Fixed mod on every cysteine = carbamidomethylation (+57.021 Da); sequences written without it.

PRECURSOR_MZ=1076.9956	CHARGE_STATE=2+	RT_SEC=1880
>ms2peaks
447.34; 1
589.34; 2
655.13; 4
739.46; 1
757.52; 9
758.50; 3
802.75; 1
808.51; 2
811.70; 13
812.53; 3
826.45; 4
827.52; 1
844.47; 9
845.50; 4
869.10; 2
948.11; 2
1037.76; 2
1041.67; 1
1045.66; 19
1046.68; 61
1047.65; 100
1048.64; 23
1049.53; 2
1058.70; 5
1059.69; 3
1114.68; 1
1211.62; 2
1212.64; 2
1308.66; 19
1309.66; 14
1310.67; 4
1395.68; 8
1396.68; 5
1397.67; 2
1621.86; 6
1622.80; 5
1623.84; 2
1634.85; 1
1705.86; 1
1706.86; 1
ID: ASVASDPESPPGGNEPAAASGQ[Deamidated]R
Confidence: 25%
Alternative assignments: ASVASDPESPPGGNEPAAASGQR with an M+1 precursor (confidence 25%); ASVASDPESPPGGN[Deamidated]EPAAASGQR (confidence 10%)
Observed mass: 2151.977 Da
Marked peaks, taking the likeliest candidate:
b8	757.52
y8	758.50
y17^2	811.70
b9-H2O	826.45
b9-H2O 13C	827.52
b9	844.47
b9 13C	845.50
y11	1058.70
y11 13C	1059.69
y14	1309.66
y14 13C	1310.67
b15	1395.68
b18	1634.85
b19	1705.86
b19 13C	1706.86

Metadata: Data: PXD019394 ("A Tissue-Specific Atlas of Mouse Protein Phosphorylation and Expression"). Sample from Mus musculus. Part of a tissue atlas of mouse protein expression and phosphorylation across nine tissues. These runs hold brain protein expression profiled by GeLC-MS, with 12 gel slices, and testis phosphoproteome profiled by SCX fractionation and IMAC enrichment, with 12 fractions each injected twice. Sample conditions: run type: fraction series; material: brain; extract: whole proteome, in-gel tryptic digest; fraction: 7. Digestion enzyme: trypsin. Recorded with CID fragmentation (instrument: LTQ Orbitrap). Expect fragment mass errors of up to 0.5 m/z.